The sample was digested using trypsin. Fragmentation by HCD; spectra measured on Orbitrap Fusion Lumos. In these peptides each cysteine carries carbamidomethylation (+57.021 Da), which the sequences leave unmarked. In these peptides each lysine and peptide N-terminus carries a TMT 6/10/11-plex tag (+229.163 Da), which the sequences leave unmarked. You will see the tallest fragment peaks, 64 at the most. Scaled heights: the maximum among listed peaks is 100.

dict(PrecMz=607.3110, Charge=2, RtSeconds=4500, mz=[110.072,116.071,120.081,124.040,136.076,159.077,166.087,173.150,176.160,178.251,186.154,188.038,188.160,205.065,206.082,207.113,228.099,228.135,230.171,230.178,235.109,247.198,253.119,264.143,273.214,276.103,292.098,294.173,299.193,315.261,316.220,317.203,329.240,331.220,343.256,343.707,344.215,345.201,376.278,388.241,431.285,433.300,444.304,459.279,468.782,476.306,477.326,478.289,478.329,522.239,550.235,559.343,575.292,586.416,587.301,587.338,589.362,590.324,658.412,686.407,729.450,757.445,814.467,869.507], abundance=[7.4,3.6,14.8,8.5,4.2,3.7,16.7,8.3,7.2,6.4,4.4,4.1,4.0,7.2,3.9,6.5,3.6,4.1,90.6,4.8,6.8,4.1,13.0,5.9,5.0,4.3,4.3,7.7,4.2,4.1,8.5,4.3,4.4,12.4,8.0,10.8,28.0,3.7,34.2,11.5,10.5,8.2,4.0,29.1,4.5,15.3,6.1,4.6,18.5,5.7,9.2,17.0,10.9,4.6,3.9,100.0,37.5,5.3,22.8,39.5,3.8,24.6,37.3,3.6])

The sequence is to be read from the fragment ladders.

The neutral mass calculated from the precursor m/z 607.3110 and charge 2+ is 1212.607 Da.

Series: b; read from: N-terminus; start: a proton (1.007):
b1 331.220: +330.213 = T with the terminal +229.16
b2 388.241: +57.021 = G
b3 459.279: +71.038 = A
b4 587.338: +128.059 = Q
b5 686.407: +99.069 = V
b6 757.445: +71.038 = A
b7 814.467: +57.022 = G
Last b ion to MH+ minus water: 381.14 = unidentified residues

What the steps support is TGAQVAG<gap 381.14>; they leave the rest open.

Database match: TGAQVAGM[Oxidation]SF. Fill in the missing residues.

M[Oxidation]SF weighs 381.136, for the gap of 381.14.
Total: 1212.601 Da calculated, 1212.607 Da from the precursor.

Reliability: 99%
Peak annotations: 587.34 b4+, 230.17 tag ion, 686.41 b5+, 814.47 b7+, 459.28 b3+, 757.45 b6+, 658.41 a5+, 559.34 a4+, 166.09 y1+, 120.08 F immonium, 253.12 y2+, 331.22 b1+, 388.24 b2+, 431.29 a3+, 235.11 y2-H2O+, 276.10 internal AGM[Oxidation], 292.10 internal GM[Oxidation]S, 228.14 internal VAG, 729.45 a6+